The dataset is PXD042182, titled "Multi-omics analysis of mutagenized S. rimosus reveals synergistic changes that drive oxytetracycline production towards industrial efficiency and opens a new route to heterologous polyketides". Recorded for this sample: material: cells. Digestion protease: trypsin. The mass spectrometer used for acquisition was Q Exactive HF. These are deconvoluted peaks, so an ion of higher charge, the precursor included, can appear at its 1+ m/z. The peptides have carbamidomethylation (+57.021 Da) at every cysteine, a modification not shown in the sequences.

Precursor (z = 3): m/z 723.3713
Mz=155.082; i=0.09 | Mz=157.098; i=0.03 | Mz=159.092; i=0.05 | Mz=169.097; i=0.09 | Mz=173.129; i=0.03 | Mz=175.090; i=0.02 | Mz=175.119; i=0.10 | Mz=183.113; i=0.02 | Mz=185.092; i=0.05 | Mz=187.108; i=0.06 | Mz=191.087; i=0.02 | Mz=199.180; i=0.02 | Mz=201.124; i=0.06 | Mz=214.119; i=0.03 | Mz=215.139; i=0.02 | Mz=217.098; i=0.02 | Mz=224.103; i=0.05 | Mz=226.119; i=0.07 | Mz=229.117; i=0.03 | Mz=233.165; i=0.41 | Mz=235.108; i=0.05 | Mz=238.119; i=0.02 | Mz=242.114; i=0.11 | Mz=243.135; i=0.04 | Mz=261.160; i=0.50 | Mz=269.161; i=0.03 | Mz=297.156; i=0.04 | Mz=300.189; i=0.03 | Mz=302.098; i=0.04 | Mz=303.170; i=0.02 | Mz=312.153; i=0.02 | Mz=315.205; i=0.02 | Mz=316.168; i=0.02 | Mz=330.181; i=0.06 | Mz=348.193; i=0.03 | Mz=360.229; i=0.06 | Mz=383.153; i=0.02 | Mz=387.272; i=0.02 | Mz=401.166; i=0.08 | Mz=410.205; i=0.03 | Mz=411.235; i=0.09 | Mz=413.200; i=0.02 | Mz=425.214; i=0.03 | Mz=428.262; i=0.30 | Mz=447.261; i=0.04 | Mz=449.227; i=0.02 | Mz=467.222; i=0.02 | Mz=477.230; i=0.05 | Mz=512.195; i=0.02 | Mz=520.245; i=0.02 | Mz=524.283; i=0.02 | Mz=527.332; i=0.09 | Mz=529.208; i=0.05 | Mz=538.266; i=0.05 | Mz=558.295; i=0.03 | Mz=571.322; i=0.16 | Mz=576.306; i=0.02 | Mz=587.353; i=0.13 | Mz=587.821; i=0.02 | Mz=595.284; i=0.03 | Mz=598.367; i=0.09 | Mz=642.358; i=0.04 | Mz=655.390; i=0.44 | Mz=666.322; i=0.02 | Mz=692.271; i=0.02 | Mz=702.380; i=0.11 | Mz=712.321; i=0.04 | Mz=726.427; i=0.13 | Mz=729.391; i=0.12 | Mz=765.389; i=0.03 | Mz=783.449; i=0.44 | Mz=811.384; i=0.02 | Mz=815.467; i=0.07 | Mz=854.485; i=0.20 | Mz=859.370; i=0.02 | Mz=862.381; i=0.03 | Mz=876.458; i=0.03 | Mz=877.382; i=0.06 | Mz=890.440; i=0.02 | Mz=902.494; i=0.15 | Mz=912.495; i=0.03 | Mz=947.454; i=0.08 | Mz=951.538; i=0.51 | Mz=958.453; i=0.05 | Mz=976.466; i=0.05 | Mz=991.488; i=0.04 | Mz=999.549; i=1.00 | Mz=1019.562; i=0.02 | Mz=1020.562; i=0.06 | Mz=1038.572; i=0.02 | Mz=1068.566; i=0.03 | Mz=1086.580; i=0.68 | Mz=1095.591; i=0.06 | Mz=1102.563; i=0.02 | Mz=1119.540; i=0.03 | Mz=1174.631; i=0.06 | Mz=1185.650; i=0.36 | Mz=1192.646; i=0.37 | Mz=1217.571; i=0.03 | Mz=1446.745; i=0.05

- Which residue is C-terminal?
  Arginine, symbol R.

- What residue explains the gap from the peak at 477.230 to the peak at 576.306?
  Observed 99.076, residue mass 99.068, matched to valine (V).

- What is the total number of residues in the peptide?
  The peptide is 23 residues long.

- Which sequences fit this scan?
  FSIEVGDEVPGSPAGAGAVPGVR
Posterior probability: 0.99

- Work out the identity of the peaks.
  y11	951.538
y9	783.449
y7	655.390
y14	1192.646
y4	428.262
y10	854.485
y8	726.427
int PGS	242.114
y1	175.119
y5	527.332
y4-NH3	411.235
y6	598.367
int EVGD	401.166
int PAG	226.119
y14-H2O	1174.631
y12-H2O	1020.562
y13	1095.591
b3-H2O	330.181
b9	976.466
b9-H2O	958.453
b4	477.230
int PGS-H2O	224.103
b2	235.108
int PAGA	297.156
int GDE	302.098
int PGSPA	410.205
int PAGAGA	425.214
b12	1217.571
b3	348.193
b5-H2O	558.295
b5	576.306
y12	1038.572
int PGSPAG	467.222
b2-H2O	217.098
y14-H2O++	587.821

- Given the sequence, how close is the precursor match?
  The calculated m/z is 723.3709, so the error is +0.5 ppm.

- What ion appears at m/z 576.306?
  m/z 576.306 is labelled b5, which refers to the first 5 residues (FSIEV), charge 1+.